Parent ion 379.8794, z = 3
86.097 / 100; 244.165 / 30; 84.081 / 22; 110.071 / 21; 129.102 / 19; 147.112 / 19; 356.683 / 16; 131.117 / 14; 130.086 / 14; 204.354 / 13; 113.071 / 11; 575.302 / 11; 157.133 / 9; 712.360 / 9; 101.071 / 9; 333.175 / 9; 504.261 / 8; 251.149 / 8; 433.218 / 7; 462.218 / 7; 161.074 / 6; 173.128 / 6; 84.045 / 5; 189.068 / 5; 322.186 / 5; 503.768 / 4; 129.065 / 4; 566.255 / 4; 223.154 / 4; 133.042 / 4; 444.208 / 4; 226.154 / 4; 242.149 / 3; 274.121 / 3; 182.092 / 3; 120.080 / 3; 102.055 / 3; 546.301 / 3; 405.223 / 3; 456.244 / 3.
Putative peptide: LQAIHLEGEK - 99%
Calculated monoisotopic mass: 1136.6190 Da | Error: -2.3 ppm | Cleavages seen: 6 of 9 | From protein: Myomesin 2 (Myom2, Q14BI5) | Species: Mus musculus
Fragment ions: 147.112 -> y(1)+, 333.175 -> y(3)+, 462.218 -> y(4)+, 575.302 -> y(5)+, 712.360 -> y(6)+, 356.683 -> y(6)++, 242.149 -> b(2)+, 129.102 -> y(1)-H2O+, 130.086 -> y(1)-NH3+, 444.208 -> y(4)-H2O+, 503.768 -> y(9)-H2O++, 504.261 -> y(9)-NH3++, 546.301 -> b(5)-NH3+, 223.154 -> internal-IH-CO, 251.149 -> internal-IH, 322.186 -> internal-AIH, 84.045 -> imm E-H2O, 84.081 -> imm K-NH3, 86.097 -> imm L/I, 101.071 -> imm Q, 102.055 -> imm E, 110.071 -> imm H

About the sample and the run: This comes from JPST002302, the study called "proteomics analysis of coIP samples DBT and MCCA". The sample was taken from Mus musculus. Sample details: treatment: anti-DBT antibody pull-down. Proteins were subjected to digestion with trypsin. The mass spectrometer used was Q Exactive, with HCD as the fragmentation method.